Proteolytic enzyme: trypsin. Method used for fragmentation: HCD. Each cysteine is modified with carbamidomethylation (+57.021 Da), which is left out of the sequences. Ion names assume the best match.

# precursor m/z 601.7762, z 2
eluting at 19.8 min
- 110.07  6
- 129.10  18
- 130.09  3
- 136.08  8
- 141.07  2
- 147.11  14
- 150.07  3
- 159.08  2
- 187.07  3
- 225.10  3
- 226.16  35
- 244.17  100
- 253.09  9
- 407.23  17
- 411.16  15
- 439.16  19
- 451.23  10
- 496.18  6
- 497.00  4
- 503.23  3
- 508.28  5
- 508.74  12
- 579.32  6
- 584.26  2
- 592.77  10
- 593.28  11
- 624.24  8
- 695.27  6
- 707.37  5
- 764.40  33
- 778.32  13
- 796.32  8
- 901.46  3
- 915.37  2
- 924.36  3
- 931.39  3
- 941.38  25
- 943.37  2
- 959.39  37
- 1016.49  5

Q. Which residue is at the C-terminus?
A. Lysine, K.

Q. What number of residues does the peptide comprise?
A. 11 residues in total.

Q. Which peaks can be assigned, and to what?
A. y1 147.11, y2 244.17, y3 407.23, y4 508.28, y5 579.32, y6 707.37, y7 764.40, y8 901.46, y8^2 451.23, y9 1016.49, y9^2 508.74, b2 187.07, b4 439.16, b5 496.18, b6 624.24, b7 695.27, b8 796.32, b9 959.39, y1-H2O 129.10, y1-NH3 130.09, y2-H2O 226.16, b8-H2O 778.32, b9-H2O 941.38, a2 159.08, a4 411.16, a9 931.39, precursor-H2O^2 592.77, internal-DH-CO 225.10, internal-DH 253.09, immonium H 110.07, immonium Y 136.08

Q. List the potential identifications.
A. GEDHGQATYPK 0.99

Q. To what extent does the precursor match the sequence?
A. Expected m/z 601.7755; deviation +1.2 ppm.

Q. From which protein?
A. Paraneoplastic antigen-like protein 5 (PNMA5, Q96PV4), residues 403 to 413.